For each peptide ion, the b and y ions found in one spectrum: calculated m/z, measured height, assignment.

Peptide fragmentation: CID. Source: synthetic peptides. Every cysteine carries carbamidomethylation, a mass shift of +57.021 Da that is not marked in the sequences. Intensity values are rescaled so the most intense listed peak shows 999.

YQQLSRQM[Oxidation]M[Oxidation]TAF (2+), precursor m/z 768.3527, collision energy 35
685.8132 ... 999 <b(11)(2+)>
650.2947 ... 229 <b(10)(2+)>
686.8210 ... 187 <y(11)(2+)>
1003.4336 ... 93 <y(8)>
904.4636 ... 67 <b(7)>
632.2418 ... 64 <y(5)>
916.4016 ... 55 <y(7)>
599.7708 ... 55 <b(9)(2+)>
1116.5176 ... 54 <y(9)>
776.4050 ... 53 <b(6)>
1051.4989 ... 52 <b(8)>
622.7917 ... 50 <y(10)(2+)>
1244.5762 ... 45 <y(10)>
292.1292 ... 40 <b(2)>
620.3038 ... 40 <b(5)>
1198.5343 ... 39 <b(9)>
533.2719 ... 32 <b(4)>
420.1878 ... 31 <b(3)>
760.3004 ... 25 <y(6)>
485.2065 ... 20 <y(4)>
338.1711 ... 8 <y(3)>
526.2531 ... 7 <b(8)(2+)>
1299.5820 ... 4 <b(10)>
558.7625 ... 2 <y(9)(2+)>
237.1234 ... 1 <y(2)>
1370.6191 ... 1 <b(11)>
502.2204 ... 1 <y(8)(2+)>
1372.6348 ... 1 <y(11)>

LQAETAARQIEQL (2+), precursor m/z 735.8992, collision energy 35
670.3519 ... 999 <b(12)(2+)>
1082.5953 ... 438 <b(10)>
1211.6378 ... 395 <b(11)>
614.3144 ... 154 <b(6)>
606.3226 ... 127 <b(11)(2+)>
841.4526 ... 114 <b(8)>
1229.6484 ... 110 <y(11)>
786.4468 ... 101 <y(6)>
969.5112 ... 100 <b(9)>
615.3279 ... 95 <y(11)(2+)>
857.4839 ... 94 <y(7)>
242.1499 ... 92 <b(2)>
1029.5687 ... 78 <y(9)>
928.5211 ... 64 <y(8)>
389.2031 ... 60 <y(3)>
260.1605 ... 50 <y(2)>
541.8013 ... 48 <b(10)(2+)>
630.3457 ... 39 <y(5)>
685.3515 ... 37 <b(7)>
1158.6113 ... 29 <y(10)>
485.2592 ... 28 <b(9)(2+)>
679.3572 ... 24 <y(12)(2+)>
502.2871 ... 23 <y(4)>
442.2296 ... 22 <b(4)>
543.2773 ... 16 <b(5)>
313.1870 ... 15 <b(3)>
515.2880 ... 4 <y(9)(2+)>
1339.6964 ... 2 <b(12)>
421.2299 ... 1 <b(8)(2+)>
429.2456 ... 1 <y(7)(2+)>
464.7642 ... 1 <y(8)(2+)>
1357.7070 ... 1 <y(12)>

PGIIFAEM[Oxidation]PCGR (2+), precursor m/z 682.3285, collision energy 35
983.4073 ... 999 <y(8)>
836.3389 ... 651 <y(7)>
489.2238 ... 629 <y(4)>
765.3018 ... 361 <y(6)>
875.4332 ... 320 <b(8)>
636.2592 ... 311 <y(5)>
1096.4915 ... 287 <y(9)>
528.3181 ... 276 <b(5)>
268.1656 ... 255 <b(3)>
381.2496 ... 223 <b(4)>
599.3552 ... 206 <b(6)>
728.3978 ... 168 <b(7)>
232.1404 ... 25 <y(2)>
605.2914 ... 24 <y(10)(2+)>
1132.5166 ... 24 <b(10)>
1209.5754 ... 23 <y(10)>
492.2073 ... 23 <y(8)(2+)>
548.7493 ... 21 <y(9)(2+)>
1266.5969 ... 20 <y(11)>
1189.5381 ... 17 <b(11)>
392.1711 ... 16 <y(3)>
972.4859 ... 11 <b(9)>
633.8021 ... 9 <y(11)(2+)>
383.1545 ... 5 <y(6)(2+)>
418.6731 ... 2 <y(7)(2+)>

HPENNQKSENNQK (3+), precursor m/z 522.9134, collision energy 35
715.3369 ... 999 <y(12)(2+)>
719.3318 ... 215 <y(6)>
503.2572 ... 178 <y(4)>
720.3060 ... 167 <b(6)>
478.2045 ... 91 <b(4)>
632.2998 ... 82 <y(5)>
424.2170 ... 77 <y(7)(2+)>
424.7041 ... 77 <b(7)(2+)>
235.1190 ... 76 <b(2)>
389.2143 ... 54 <y(3)>
275.1714 ... 36 <y(2)>
532.7414 ... 31 <b(9)(2+)>
848.4009 ... 20 <b(7)>
488.2463 ... 16 <y(8)(2+)>
364.1616 ... 11 <b(3)>
975.4854 ... 5 <y(8)>